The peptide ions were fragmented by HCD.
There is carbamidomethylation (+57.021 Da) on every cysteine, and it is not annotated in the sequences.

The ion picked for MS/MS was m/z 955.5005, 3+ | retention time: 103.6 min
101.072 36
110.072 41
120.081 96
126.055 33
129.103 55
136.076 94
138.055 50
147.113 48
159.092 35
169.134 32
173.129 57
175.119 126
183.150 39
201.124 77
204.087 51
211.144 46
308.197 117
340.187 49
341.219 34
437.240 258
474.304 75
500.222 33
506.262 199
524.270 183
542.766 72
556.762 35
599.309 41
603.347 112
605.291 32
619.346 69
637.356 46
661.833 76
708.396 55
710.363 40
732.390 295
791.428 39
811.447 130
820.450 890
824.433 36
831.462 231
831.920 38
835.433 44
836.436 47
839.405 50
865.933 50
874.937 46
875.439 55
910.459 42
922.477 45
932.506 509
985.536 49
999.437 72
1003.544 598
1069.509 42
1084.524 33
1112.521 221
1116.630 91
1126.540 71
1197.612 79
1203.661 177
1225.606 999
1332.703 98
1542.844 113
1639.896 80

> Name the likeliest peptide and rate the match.
VGGPEYVHCLLPPLESLATVEETVVR, 0.99

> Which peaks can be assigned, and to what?
b11 = 1225.606, y15++ = 820.450, y9 = 1003.544, y8 = 932.506, y6 = 732.390, int PPLE = 437.240, y7 = 831.462, b10 = 1112.521, int PPLES = 524.270, y11 = 1203.661, y15-H2O++ = 811.447, y1 = 175.119, int LPP = 308.197, y14 = 1542.844, y5 = 603.347, y12 = 1332.703, imm. Y = 136.076, y10 = 1116.630, y15 = 1639.896, a11 = 1197.612, int SL = 201.124, b12++ = 661.833, y4 = 474.304, b9 = 999.437, int SL-CO = 173.129, b16++ isotope = 875.439, a2 = 129.103, b16-H2O++ = 865.933, b8 = 839.405, y9-H2O = 985.536, int PLE = 340.187, b16++ = 874.937, int PPLESL = 637.356, int LP = 211.144, b17-H2O++ = 922.477, imm. H = 110.072, b13++ = 710.363, int LP-CO = 183.150, b10++ = 556.762, b9++ = 500.222, a10 = 1084.524

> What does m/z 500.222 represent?
What appears at m/z 500.222 is b9++, namely the first 9 residues (VGGPEYVHC), charge 2+.